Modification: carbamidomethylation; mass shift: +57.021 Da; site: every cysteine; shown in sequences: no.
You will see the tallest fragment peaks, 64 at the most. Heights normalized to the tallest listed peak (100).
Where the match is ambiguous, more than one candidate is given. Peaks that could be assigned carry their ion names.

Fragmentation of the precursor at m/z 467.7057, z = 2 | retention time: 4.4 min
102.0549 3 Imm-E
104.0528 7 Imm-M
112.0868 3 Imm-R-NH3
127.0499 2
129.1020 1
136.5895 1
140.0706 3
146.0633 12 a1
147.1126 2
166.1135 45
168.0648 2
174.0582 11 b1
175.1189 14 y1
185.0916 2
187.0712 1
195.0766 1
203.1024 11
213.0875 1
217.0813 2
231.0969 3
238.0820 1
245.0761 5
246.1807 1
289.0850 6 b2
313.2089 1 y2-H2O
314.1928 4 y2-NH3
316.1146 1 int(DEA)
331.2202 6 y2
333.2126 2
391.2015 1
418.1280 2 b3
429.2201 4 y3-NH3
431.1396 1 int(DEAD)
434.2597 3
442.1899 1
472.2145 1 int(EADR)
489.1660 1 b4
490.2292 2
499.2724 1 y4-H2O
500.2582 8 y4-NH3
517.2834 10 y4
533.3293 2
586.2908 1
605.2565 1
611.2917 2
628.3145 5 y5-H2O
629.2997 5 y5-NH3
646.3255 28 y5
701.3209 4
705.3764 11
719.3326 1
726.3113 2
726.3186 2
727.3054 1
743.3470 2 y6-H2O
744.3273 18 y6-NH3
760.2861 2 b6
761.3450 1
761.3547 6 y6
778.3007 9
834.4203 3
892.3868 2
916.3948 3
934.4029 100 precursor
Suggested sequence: (+42.01)-MDEADRR
Reliability: almost certain
Other candidates: -
Theoretical neutral mass: 933.3974 Da
Precursor mass error: -0.6 ppm
Explained intensity: 65%
Cleavages seen: 6 of 6
Neutral mass: 933.397 Da
Order not fixed by the main ion series: none

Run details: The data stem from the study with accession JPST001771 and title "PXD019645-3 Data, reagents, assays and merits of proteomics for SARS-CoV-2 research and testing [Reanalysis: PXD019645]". The sample: material: cells. The enzyme used for digestion was trypsin. Acquired on Orbitrap Fusion Lumos.